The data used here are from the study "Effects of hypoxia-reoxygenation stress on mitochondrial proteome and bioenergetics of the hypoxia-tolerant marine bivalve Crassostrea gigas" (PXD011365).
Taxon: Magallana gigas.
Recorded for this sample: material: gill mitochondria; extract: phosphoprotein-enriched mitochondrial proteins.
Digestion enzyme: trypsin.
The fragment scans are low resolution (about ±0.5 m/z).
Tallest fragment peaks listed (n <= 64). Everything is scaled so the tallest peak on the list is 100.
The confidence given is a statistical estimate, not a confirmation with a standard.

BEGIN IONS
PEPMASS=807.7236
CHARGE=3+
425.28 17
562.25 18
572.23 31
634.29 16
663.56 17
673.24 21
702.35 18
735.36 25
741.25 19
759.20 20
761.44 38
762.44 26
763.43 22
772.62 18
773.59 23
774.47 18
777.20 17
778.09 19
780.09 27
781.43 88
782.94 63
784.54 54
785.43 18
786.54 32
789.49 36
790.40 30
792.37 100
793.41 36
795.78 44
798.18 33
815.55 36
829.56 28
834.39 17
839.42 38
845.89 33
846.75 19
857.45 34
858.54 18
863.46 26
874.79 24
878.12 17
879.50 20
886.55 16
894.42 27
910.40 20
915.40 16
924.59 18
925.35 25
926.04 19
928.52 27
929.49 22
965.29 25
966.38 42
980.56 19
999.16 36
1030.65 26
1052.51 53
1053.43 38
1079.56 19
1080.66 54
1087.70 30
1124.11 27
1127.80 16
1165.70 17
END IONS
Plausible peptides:
#1 TEDEVVALANATSSGLAGYFYSR	0.90
Mods: none | Chemical formula: C106H161N27O38 | Precursor mass error: -0.3 ppm | Observed mass: 2420.149 Da | Order taken from the database: T1-V5, N10-L16
Annotation:
y3	425.28
y4	572.23
y5	735.36
y6	792.37
y7	863.46
y15 2+	782.94
y16 2+	839.42
y17 2+	874.79
y18 2+	924.59
b6	673.24
b8	857.45
b9	928.52
b16 2+	780.09
b17 2+	815.55
b19 2+	925.35
b20 2+	999.16
b21 2+	1080.66
b22 2+	1124.11
b9-H2O	910.40
y6 13C	793.41
b8 13C	858.54